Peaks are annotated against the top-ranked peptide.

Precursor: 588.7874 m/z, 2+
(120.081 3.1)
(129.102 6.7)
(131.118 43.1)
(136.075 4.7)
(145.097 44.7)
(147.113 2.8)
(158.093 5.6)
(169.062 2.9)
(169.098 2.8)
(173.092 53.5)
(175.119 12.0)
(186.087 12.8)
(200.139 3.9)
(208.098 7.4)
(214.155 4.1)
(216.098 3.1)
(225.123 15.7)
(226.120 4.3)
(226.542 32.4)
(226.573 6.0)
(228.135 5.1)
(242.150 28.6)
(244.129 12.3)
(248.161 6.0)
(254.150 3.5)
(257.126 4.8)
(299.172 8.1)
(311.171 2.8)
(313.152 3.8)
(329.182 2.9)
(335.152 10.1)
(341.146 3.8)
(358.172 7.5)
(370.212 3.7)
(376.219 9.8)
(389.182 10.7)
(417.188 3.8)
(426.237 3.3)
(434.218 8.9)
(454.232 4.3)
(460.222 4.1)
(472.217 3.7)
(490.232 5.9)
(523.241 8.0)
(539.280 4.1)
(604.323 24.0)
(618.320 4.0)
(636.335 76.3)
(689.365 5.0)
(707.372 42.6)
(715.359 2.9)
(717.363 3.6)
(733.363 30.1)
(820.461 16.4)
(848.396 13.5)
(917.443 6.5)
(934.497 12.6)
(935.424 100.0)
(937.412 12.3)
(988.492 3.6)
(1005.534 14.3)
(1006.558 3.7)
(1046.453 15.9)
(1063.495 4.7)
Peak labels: 935.424 = y8 | 733.363 = y6 | 242.150 = b2 | 604.323 = y5 | 1046.453 = y9-NH3 | 225.123 = b2-NH3 | 848.396 = y7 | 175.119 = y1 | 335.152 = y2 | 434.218 = y3 | 523.241 = y9-H2O(2+) | 158.093 = y1-NH3 | 1063.495 = y9 | 214.155 = a2 | 417.188 = y3-NH3 | 329.182 = b3 | 715.359 = y6-H2O | 311.171 = b3-H2O
Matches: {"LQSDEGLVC(+57.02)R": "99%"}
PTMs: carbamidomethylation on C9; Precursor error: -0.2 ppm; Intensity explained: 35%; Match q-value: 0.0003; Protein match: Altered inheritance of mitochondria protein 24, mitochondrial (FOMPIDRAFT_38645, S8FTD1); Protein positions: 213-222; Stretches of unproven order: G6-L7
Looks chimeric with: TAANLAPYGATK [z=2] - 147.113 = y1 | 173.092 = b2 | 244.129 = b3 | 248.161 = y2 | 358.172 = b4 | 376.219 = y4 | 539.280 = y5 | 636.335 = y6 | 707.372 = y7 | 820.461 = y8 | 934.497 = y9 | 1005.534 = y10

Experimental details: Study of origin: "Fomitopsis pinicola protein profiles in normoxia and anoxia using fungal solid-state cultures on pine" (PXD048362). The origin of the sample is Fomitopsis pinicola. Enzymatic digestion was performed using trypsin. The spectra were recorded on Orbitrap Exploris 480.